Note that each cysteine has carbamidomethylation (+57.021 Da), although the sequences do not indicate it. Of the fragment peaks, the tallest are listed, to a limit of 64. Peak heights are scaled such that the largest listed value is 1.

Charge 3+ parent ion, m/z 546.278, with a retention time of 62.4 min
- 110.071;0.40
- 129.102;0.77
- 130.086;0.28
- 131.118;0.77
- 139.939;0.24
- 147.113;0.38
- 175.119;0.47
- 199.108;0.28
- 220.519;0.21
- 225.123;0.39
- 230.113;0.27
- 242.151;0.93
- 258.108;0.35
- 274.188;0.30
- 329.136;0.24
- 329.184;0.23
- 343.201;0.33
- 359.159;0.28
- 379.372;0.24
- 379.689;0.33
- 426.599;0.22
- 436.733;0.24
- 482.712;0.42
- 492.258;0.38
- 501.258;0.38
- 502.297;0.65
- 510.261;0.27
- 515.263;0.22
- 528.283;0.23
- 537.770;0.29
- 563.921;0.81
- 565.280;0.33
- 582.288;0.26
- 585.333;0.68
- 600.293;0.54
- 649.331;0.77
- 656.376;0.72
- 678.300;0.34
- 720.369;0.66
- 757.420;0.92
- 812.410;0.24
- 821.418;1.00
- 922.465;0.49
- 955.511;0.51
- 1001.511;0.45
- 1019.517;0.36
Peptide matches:
1. LQTSSTPTTAM[Oxidation]EVVR: confident
Modified residues: oxidation on M11
Theoretical neutral mass: 1635.8138 Da
Backbone bonds with an ion: 10 of 14
Protein match: Mitochondrial glycine transporter YMC1 (YMC1, P32331)
Position in protein: 53-67
Taxon: Saccharomyces cerevisiae
Neutral mass: 1635.812 Da
Order taken from the database: L1-Q2, S4-T6, E12-V13
Peak annotations: {"175.119": "y1+", "274.188": "y2+", "502.297": "y4+", "649.331": "y5+", "720.369": "y6+", "821.418": "y7+", "922.465": "y8+", "1019.517": "y9+", "510.261": "y9++", "242.151": "b2+", "343.201": "b3+", "585.333": "y5-CH4SO+", "656.376": "y6-CH4SO+", "757.420": "y7-CH4SO+", "1001.511": "y9-H2O+", "501.258": "y9-H2O++", "225.123": "b2-NH3+", "600.293": "b6-H2O+"}

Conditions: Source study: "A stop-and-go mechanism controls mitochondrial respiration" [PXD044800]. Taxon: Saccharomyces cerevisiae. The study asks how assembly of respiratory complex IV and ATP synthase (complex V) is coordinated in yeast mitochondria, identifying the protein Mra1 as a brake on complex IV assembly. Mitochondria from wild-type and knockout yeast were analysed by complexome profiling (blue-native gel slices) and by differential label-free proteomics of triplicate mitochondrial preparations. Peptides were generated by digestion with trypsin. Instrument of acquisition: Orbitrap Exploris 480.